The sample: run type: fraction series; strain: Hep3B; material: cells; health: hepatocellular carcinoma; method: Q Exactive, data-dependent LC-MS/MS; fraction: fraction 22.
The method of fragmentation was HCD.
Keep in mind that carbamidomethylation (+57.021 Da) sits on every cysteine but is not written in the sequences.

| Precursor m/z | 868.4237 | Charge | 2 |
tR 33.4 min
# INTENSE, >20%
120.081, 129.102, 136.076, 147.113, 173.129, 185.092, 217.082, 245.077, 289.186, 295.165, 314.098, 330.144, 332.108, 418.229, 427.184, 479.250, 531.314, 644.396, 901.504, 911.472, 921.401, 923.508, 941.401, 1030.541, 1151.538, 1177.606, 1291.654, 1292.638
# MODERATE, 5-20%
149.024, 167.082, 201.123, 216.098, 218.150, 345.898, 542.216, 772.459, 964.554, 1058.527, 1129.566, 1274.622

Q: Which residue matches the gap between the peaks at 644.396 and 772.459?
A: The peaks are 128.063 apart, matching glutamine (Q) with residue mass 128.059.

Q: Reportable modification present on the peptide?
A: Negative.

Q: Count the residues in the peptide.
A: It contains 15 residues.

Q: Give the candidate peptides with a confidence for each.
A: DESLNFEEQILEAAK (very high)

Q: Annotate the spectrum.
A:
120.081	imm. F
129.102	y1-H2O
147.113	y1
201.123	y2-NH3
217.082	a2
218.150	y2
245.077	b2
289.186	y3
314.098	b3-H2O
332.108	b3
418.229	y4
427.184	b4-H2O
531.314	y5
542.216	b5-NH3
644.396	y6
772.459	y7
901.504	y8
1030.541	y9
1177.606	y10
1274.622	y11-NH3
1291.654	y11

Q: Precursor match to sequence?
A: Calculated m/z 868.4229 implies an error of +0.9 ppm.

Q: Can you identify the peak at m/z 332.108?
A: m/z 332.108 = b3; the first 3 residues (DES), charge 1+.

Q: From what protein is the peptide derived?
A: Talin-1 (TLN1, Q9Y490), residues 2336 to 2350.